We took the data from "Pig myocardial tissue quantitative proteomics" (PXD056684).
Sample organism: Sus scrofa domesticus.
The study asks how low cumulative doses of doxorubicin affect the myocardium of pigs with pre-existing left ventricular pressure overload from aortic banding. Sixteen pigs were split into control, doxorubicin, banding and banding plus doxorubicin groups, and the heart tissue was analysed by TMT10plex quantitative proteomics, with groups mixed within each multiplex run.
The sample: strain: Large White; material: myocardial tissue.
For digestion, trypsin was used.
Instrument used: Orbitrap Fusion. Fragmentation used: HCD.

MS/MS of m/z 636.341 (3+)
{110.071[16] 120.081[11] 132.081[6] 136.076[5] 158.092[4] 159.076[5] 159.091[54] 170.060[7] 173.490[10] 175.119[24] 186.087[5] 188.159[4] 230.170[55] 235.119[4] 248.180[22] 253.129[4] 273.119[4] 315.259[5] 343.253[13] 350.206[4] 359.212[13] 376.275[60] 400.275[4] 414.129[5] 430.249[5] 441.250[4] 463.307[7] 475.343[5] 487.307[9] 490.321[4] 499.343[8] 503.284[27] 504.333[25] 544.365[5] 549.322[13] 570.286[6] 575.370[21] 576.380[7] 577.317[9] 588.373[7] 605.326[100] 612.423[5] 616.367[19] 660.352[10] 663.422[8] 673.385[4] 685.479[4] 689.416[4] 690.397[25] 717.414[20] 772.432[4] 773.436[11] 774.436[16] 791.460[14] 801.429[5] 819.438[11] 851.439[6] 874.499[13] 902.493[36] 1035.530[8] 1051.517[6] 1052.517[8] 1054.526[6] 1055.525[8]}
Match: [+229.1629]-LC[+57.0215]LTGQWEDAQK[+229.1629]
Confidence: 99%
Molecular formula: C78[13C]8H137N19[15N]2O25S; Monoisotopic mass: 1906.0024 Da
Peaks accounted for:
* 376.275 = y1
* 230.170 = whole tag
* 159.091 = imm(W)
* 902.493 = b6
* 503.284 = b2
* 504.333 = y2
* 690.397 = y4
* 575.370 = y3
* 717.414 = b4
* 616.367 = b3
* 774.436 = b5
* 874.499 = a6
* 343.253 = b1
* 819.438 = y5
* 487.307 = y2-17
* 588.373 = a3
* 315.259 = a1
* 801.429 = y5-18
* 186.087 = internal GQ
* 159.076 = internal TG
* 158.092 = internal GQ-28
* 689.416 = a4